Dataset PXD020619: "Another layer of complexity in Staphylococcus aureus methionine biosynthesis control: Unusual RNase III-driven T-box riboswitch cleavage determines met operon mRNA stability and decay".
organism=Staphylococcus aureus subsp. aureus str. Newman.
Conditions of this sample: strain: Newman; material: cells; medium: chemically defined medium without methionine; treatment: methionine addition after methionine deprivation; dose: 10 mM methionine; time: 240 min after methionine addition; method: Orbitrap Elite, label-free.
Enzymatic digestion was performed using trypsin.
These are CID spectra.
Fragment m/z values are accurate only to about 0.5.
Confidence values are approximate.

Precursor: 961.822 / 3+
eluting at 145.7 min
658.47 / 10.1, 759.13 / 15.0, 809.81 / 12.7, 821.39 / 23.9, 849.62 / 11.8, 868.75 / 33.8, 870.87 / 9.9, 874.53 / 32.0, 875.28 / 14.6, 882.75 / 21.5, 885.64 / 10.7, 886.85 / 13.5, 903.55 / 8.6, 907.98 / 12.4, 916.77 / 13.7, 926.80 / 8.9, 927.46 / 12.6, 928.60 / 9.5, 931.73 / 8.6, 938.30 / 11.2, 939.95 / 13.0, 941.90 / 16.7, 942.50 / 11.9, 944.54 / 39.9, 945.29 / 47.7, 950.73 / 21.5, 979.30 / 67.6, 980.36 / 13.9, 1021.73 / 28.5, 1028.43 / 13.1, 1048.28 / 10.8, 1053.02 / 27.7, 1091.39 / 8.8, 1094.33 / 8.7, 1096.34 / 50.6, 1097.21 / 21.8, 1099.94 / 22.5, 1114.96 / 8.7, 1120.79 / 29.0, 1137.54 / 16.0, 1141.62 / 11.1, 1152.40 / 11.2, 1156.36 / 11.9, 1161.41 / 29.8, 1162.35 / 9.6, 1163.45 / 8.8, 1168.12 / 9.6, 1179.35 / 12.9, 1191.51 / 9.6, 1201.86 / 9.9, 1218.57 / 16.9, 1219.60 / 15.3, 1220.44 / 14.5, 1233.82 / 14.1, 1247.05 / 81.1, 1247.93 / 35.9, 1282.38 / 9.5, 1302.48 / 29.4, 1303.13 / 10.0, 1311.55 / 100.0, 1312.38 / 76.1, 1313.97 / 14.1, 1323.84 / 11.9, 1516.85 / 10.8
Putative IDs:
1. YVEGDESFPIESGIKDITDAIKSEIK 90%
Calculated mass: 2882.4437 Da
Matched intensity: 27%
Protein match: Diaminopimelate decarboxylase (lysA, A0A0H3KCP4)
Precursor neutral mass: 2882.444 Da
Residues the ladder does not order: Y1-V2, G4-E6, S7-F8, P9-I10, S12-T18, D19-K26
Assignments:
  1311.55 y24²⁺
  1247.05 y23²⁺
  979.30 y18²⁺
  1096.34 y20²⁺
  1137.54 b10
  809.81 y15²⁺
  927.46 b8
  928.60 b8 M+1
  903.55 y8